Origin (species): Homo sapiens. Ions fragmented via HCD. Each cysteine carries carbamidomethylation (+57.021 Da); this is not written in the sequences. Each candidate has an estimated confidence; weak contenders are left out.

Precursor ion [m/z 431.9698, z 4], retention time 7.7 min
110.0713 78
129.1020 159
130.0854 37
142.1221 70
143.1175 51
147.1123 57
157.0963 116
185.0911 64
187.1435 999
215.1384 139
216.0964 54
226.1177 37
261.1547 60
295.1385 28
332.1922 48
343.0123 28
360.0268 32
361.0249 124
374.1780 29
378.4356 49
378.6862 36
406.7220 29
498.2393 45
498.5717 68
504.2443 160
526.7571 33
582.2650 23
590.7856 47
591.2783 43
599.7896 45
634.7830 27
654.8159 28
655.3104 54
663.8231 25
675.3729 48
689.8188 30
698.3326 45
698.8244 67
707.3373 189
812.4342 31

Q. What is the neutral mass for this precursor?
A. 1723.850 Da, from (m/z − 1.00728) × 4.

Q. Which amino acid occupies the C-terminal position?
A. That is lysine (K).

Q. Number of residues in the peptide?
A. Length: 15 residues.

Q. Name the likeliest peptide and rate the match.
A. TIPSQEQEHSQKANK
Confidence: 99%

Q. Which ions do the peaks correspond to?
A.
| m/z | ion |
|---|---|
| 110.07 | H immonium |
| 129.10 | y1-18 |
| 130.09 | y1-17 |
| 147.11 | y1 |
| 157.10 | int PS-28 |
| 185.09 | int PS |
| 187.14 | a2 |
| 215.14 | b2 |
| 216.10 | int SQ |
| 261.15 | y2 |
| 332.19 | y3 |
| 378.44 | y13^4 |
| 378.69 | y13^4 M+1 |
| 406.72 | y7^2 |
| 504.24 | y13^3 |
| 526.76 | y9-17^2 |
| 590.79 | y10-18^2 |
| 591.28 | y10-17^2 |
| 599.79 | y10^2 |
| 654.82 | y11-18^2 |
| 655.31 | y11-17^2 |
| 663.82 | y11^2 |
| 675.37 | y6 |
| 698.33 | y12-18^2 |
| 698.82 | y12-17^2 |
| 707.34 | y12^2 |
| 812.43 | y7 |